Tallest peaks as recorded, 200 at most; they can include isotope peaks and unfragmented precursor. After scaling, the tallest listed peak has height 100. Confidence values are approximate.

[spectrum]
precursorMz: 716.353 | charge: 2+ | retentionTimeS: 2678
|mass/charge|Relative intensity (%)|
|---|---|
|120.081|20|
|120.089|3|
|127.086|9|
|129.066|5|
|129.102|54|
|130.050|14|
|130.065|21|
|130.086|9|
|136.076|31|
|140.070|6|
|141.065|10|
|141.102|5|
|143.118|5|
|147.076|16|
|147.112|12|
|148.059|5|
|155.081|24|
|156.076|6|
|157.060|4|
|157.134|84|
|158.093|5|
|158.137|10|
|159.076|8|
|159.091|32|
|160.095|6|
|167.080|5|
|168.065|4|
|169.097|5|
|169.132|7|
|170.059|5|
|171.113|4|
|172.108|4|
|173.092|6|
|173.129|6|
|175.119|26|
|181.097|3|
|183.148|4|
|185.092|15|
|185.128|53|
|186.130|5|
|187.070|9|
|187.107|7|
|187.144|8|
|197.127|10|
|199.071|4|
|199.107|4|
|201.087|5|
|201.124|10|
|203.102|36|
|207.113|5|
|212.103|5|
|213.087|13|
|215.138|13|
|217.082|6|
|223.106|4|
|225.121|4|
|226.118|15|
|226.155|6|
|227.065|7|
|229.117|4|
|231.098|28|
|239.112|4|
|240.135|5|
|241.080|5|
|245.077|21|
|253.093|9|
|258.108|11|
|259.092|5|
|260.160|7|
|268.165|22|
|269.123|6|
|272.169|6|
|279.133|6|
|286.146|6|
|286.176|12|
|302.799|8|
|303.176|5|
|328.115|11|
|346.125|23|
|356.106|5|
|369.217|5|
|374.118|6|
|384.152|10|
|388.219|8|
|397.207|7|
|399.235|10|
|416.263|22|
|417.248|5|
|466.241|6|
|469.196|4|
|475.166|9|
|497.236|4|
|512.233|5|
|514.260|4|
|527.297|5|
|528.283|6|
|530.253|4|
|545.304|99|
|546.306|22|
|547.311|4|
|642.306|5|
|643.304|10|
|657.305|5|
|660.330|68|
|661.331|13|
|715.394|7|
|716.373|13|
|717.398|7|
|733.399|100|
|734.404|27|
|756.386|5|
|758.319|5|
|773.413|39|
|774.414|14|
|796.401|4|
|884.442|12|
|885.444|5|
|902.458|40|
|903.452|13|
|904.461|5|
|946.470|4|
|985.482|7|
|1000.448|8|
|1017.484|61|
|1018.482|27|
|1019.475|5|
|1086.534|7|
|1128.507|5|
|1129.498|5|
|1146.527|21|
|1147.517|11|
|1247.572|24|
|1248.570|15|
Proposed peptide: ALTEDEIDERLQ 0.99
Modifications: none | Explained intensity: 55% | Bond coverage: 10 of 11 | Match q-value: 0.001 | Observed mass: 1430.691 Da | Cleavage: one end was not made by the enzyme
Interpreted peaks: 129.066 is y1-H2O+; 130.050 is y1-NH3+; 147.076 is y1+; 157.134 is a2+; 158.137 is a2+ iso1; 185.128 is b2+; 186.130 is b2+ iso1; 187.144 is internal LT-CO; 197.127 is internal LT-H2O; 201.124 is internal ID-CO; 203.102 is internal TE-CO; 213.087 is internal TE-H2O; 215.138 is internal LT; 217.082 is internal ED-CO; 227.065 is internal ED-H2O; 229.117 is internal ID; 231.098 is internal TE; 245.077 is internal ED; 260.160 is y2+; 268.165 is b3-H2O+; 286.176 is b3+; 328.115 is internal TED-H2O; 346.125 is internal TED; 356.106 is internal EDE-H2O; 374.118 is internal EDE; 397.207 is b4-H2O+; 399.235 is y3-NH3+; 416.263 is y3+; 475.166 is internal TEDE; 512.233 is b5-H2O+; 514.260 is internal IDER; 527.297 is y4-H2O+; 545.304 is y4+; 546.306 is y4+ iso1; 547.311 is y4+ iso2; 643.304 is y5-NH3+; 660.330 is y5+; 661.331 is y5+ iso1; 756.386 is y6-NH3+; 773.413 is y6+; 774.414 is y6+ iso1; 884.442 is y7-H2O+; 885.444 is y7-H2O+ iso1; 902.458 is y7+; 1000.448 is y8-NH3+; 1017.484 is y8+; 1018.482 is y8+ iso1; 1128.507 is y9-H2O+; 1146.527 is y9+; 1247.572 is y10+; 1248.570 is y10+ iso1

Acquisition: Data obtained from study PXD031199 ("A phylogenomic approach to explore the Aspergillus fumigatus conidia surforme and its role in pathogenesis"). Recorded for this sample: material: conidial surface peptides (trypsin shaving); medium: potato dextrose agar. The digest was prepared with trypsin. Data acquired on Q Exactive HF.